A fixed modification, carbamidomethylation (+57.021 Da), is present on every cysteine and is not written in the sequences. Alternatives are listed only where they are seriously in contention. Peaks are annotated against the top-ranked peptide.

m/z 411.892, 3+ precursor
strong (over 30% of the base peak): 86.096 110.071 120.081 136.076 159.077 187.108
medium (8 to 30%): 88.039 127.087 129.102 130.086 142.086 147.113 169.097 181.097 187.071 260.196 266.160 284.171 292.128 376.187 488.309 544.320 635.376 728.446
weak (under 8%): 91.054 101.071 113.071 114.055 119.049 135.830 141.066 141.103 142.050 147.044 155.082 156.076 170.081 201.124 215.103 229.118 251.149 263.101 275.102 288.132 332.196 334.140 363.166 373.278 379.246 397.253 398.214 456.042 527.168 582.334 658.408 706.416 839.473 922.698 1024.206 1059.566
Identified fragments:
86.096  immonium L/I
88.039  a(1)
101.071  immonium Q
110.071  immonium H
120.081  immonium F
129.102  y(1)-H2O
130.086  y(1)-NH3
136.076  immonium Y
147.113  y(1)
187.108  a(2)
215.103  b(2)
251.149  int. LH
266.160  y(2)-H2O
284.171  y(2)
292.128  int. YQ
332.196  int. ALF
363.166  int. YQA
379.246  y(3)-H2O
397.253  y(3)
544.320  y(4)
728.446  y(6)
839.473  y(7)-NH3
Sequence: DVYQALFLHK, 0.99
Explained intensity: 67%
Bonds covered: 6 of 9

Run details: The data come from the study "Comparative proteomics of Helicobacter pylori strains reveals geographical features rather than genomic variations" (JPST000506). Sample conditions: organism: Helicobacter pylori. Proteolysis: trypsin.